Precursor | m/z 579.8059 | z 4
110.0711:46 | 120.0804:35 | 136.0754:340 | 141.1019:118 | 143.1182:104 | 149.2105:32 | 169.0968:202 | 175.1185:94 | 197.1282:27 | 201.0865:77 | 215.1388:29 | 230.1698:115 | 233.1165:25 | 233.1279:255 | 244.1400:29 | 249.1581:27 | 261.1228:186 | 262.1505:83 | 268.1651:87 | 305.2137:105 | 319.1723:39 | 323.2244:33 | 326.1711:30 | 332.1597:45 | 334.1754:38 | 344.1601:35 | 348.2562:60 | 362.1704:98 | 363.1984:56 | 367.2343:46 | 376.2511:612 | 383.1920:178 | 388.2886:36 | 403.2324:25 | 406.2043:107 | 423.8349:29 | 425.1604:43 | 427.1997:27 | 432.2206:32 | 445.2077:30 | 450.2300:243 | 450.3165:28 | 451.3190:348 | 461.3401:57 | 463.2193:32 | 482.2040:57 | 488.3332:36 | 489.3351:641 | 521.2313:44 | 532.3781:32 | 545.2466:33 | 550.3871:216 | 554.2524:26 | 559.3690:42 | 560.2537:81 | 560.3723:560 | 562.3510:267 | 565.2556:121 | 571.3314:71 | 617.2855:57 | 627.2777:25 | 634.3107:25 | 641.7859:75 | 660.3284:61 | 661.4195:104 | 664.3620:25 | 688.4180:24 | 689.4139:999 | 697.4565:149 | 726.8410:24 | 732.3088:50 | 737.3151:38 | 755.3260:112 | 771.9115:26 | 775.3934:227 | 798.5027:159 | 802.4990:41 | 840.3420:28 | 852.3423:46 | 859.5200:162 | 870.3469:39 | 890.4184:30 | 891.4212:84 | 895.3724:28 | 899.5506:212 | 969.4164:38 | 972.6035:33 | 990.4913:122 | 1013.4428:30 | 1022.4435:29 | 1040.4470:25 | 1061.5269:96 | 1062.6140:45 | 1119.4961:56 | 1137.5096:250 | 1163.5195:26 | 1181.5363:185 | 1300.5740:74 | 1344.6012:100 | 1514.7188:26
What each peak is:
689.41  b4+
489.34  b2+
376.25  b1+
560.37  b3+
136.08  immonium Y
233.13  int YP-CO
450.23  y4+
775.39  y7+
169.10  int PA
261.12  int YP
1181.54  y11+
859.52  b6+
565.26  y5+
141.10  int PA-CO
305.21  tag ion
661.42  a4+
1344.60  y12+
175.12  y1+
268.17  int PAV
262.15  y2+
201.09  int AE
660.33  y6-H2O+
348.26  a1+
617.29  int PAVD[Cation:Al]PL
461.34  a2+
363.20  y3+
332.16  int YPA
802.50  b5+
334.18  int GIY
972.60  b7+
432.22  y4-H2O+
532.38  a3+
326.17  int PLD
1013.44  y9+
244.14  y2-H2O+
1163.52  y11-H2O+
Candidates, best first:
#1 [TMTpro]-AIAELGIYPAVDPLDSTSR with an aluminium ion in place of three protons (+23.958 Da); the site is not settled | 90%
Source protein: ATP synthase F(1) complex catalytic subunit beta, mitochondrial (Atp5f1b, P56480)
Taxon: Mus musculus

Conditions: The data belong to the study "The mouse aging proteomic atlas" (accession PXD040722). This one is from Mus musculus. Enzyme used for proteolysis: trypsin. The mass spectrometer was Orbitrap Fusion Lumos.